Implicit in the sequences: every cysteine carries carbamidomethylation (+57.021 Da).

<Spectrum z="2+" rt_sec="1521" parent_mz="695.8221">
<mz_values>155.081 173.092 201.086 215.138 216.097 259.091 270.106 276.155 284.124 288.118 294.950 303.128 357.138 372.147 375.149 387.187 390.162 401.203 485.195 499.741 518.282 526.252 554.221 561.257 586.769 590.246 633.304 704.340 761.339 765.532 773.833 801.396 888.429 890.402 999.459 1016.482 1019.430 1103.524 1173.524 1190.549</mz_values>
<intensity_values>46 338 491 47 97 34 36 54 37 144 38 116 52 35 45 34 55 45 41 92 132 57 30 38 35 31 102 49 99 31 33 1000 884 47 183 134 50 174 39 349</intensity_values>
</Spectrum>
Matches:
1) AESSQSPADLEEK: near certain, 99%
PTMs: none
Formula: C56H91N15O26
Calculated mass: 1389.6260 Da
Bonds covered: 9 of 12
Species: Homo sapiens
Precursor neutral mass: 1389.630 Da
Order not fixed by the main ion series: A1-E2, L10-E11, E12-K13
Assigned peaks: 173.092 [a2]; 201.086 [b2]; 216.097 [internal-SQ]; 259.091 [internal-EE]; 270.106 [b3-H2O]; 276.155 [y2]; 284.124 [internal-PAD]; 288.118 [b3]; 303.128 [internal-SSQ]; 357.138 [b4-H2O]; 375.149 [b4]; 387.187 [y3-H2O]; 390.162 [internal-SSQS]; 401.203 [y7++]; 485.195 [b5-H2O]; 499.741 [y9-H2O++]; 518.282 [y4]; 526.252 [internal-PADLE]; 586.769 [y11-H2O++]; 590.246 [b6]; 633.304 [y5]; 704.340 [y6]; 801.396 [y7]; 888.429 [y8]; 999.459 [y9-NH3]; 1016.482 [y9]; 1103.524 [y10]; 1173.524 [y11-NH3]; 1190.549 [y11]

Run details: Taxonomy: Homo sapiens. Frag. method: HCD.